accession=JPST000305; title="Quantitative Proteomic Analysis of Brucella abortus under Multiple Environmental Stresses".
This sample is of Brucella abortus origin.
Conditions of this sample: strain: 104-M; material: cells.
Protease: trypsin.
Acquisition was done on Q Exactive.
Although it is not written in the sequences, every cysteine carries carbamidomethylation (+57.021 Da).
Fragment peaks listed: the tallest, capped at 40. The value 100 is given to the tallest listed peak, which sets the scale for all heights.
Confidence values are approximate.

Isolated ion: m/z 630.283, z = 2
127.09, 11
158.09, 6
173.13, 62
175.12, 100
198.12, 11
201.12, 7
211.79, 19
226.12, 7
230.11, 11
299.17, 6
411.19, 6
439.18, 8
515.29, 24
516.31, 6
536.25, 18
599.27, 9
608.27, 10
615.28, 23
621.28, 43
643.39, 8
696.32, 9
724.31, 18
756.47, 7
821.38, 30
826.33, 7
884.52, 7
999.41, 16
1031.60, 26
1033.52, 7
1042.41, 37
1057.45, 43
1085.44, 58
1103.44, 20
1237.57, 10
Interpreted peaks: no assignments
Proposed sequence: unidentified
Neutral mass: 1258.551 Da